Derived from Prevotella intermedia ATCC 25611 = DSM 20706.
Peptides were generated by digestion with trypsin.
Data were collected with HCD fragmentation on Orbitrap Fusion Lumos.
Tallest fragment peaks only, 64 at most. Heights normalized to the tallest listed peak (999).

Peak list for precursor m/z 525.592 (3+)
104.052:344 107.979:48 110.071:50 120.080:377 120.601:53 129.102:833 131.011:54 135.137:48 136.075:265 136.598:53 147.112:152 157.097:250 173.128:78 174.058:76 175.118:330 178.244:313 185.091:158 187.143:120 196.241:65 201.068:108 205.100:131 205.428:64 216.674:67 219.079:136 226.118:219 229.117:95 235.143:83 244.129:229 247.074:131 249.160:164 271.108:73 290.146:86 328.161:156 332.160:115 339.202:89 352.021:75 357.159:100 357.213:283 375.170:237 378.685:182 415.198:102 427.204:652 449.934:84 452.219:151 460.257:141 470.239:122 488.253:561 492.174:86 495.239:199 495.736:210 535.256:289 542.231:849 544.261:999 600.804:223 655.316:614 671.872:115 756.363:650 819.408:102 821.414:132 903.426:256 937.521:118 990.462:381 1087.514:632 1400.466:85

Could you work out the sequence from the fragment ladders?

The precursor ion at m/z 525.592 carries charge 3+, so its neutral mass is 1573.754 Da.

y series | from C-terminus | start H2O + H+ (19.018):
y1 175.118: +156.100 = R
y2 290.146: +115.028 = D
y3 427.204: +137.058 = H
y4 542.231: +115.027 = D
y5 655.316: +113.085 = L/I
y6 756.363: +101.047 = T
y7 903.426: +147.063 = F
y8 990.462: +87.036 = S
y9 1087.514: +97.052 = P
The last y ion falls 487.25 short of MH+, which corresponds to a gap of unknown composition

Reading the b ions from the N-terminus, with a proton (1.007) as the start:
b2 247.074: +246.067 = a gap (could be D + M, in either order)
b3 375.170: +128.096 = K
b4 488.253: +113.083 = L/I
b? 819.408: +331.155 = a gap of unknown composition

Combined: [246.067]KLPSFTLDHDR. These steps give only the mass of each gap. L stands for leucine or isoleucine, which have the same mass.

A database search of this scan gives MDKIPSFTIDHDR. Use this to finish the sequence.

246.067 = MD (calculated 246.067)
Peptide mass: 1573.756 Da (calculated).

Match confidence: high, 99%
Explained peaks: 175.118 [y(1)+], 290.146 [y(2)+], 427.204 [y(3)+], 542.231 [y(4)+], 655.316 [y(5)+], 328.161 [y(5)++], 756.363 [y(6)+], 378.685 [y(6)++], 903.426 [y(7)+], 452.219 [y(7)++], 990.462 [y(8)+], 495.736 [y(8)++], 1087.514 [y(9)+], 544.261 [y(9)++], 600.804 [y(10)++], 247.074 [b(2)+], 375.170 [b(3)+], 488.253 [b(4)+], 819.408 [b(7)+], 205.100 [y(3)-H2O++], 535.256 [y(9)-H2O++], 357.159 [b(3)-H2O+], 470.239 [b(4)-H2O+], 219.079 [a(2)+], 460.257 [a(4)+], 157.097 [internal PS-CO], 185.091 [internal PS], 229.117 [internal ID], 244.129 [internal DK], 332.160 [internal PSF], 357.213 [internal DKI], 104.052 [M immonium], 110.071 [H immonium], 120.080 [F immonium]